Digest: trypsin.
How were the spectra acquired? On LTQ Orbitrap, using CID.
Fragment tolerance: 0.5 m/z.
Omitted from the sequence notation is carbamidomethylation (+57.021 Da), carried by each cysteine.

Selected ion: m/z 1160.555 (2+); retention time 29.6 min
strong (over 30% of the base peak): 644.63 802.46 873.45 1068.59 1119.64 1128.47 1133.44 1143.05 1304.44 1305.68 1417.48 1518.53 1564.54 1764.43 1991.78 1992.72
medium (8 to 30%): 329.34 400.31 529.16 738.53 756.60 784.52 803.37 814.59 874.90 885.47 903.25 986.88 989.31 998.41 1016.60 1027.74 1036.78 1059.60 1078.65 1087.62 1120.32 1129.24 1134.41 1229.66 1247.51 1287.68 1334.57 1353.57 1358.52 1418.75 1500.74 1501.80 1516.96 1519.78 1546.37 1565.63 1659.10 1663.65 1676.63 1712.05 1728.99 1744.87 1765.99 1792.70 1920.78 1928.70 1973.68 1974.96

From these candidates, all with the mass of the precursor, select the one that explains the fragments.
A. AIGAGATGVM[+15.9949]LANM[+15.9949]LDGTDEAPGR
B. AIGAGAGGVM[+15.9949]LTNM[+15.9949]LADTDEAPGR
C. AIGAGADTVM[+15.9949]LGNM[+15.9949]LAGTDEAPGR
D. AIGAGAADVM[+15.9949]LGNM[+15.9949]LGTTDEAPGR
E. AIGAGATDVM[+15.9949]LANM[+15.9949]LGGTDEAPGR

Best fit: C
Matched b and y ions by option: 11 for A, 12 for B, 23 for C, 15 for D and 19 for E.

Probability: 99%
Fragment matches: b21 (1991.78) | y8 (802.46) | b16 (1518.53) | y13 (1304.44) | y22(2+) (1068.59) | y15 (1564.54) | y14 (1417.48) | y9 (873.45) | y11 (1133.44) | b21 iso1 (1992.72) | y17 (1764.43) | b16-H2O (1500.74) | b11 (1016.60) | y8 iso1 (803.37) | y22-H2O(2+) (1059.60) | b18 (1676.63) | b16-H2O iso1 (1501.80) | b11-H2O (998.41) | y15 iso1 (1565.63) | b21-H2O (1973.68) | y5 (529.16) | y12 (1247.51) | b10 (903.25) | y4 (400.31) | y16 (1663.65) | y11 iso1 (1134.41) | b14 (1334.57) | b10-H2O (885.47) | b20 (1920.78)